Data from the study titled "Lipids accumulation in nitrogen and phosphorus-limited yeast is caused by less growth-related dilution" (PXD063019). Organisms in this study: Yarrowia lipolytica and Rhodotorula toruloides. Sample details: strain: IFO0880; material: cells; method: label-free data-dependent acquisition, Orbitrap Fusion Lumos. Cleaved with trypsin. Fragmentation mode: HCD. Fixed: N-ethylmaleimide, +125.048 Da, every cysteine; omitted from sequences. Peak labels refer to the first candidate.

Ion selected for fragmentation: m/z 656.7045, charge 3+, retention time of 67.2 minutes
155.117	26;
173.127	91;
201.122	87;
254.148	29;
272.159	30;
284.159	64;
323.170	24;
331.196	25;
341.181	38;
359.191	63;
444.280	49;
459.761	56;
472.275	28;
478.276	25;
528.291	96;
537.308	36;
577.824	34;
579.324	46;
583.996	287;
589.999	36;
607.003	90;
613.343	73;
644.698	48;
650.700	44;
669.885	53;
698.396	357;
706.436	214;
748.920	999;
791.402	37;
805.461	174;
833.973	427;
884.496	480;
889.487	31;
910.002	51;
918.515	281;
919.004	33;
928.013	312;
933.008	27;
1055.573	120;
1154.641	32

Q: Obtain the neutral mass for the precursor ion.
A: 1967.092 Da, from (m/z − 1.00728) × 3.

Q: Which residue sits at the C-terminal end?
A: R, arginine.

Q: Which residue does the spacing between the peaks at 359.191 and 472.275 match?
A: The residue matching the gap of 113.084 is leucine or isoleucine (L/I), residue mass 113.084.

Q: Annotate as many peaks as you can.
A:
y6 706.44
y8 918.52
y8(2+) 459.76
y9 1055.57
y9(2+) 528.29
y10 1154.64
y10(2+) 577.82
y11(2+) 613.34
y12(2+) 669.89
y13(2+) 698.40
y14(2+) 748.92
y15(2+) 805.46
y16(2+) 833.97
y17(2+) 884.50
y17(3+) 590.00
y18(2+) 928.01
b2 201.12
b4 359.19
b5 472.28
y18-H2O(2+) 919.00
b3-H2O 284.16
b4-H2O 341.18
a2 173.13
a4 331.20
a5 444.28
precursor-H2O(3+) 650.70
internal-TGI-H2O 254.15
internal-TGI 272.16

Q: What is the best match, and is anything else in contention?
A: LSTGITGLAVHPDPLHALR
P(correct): 99%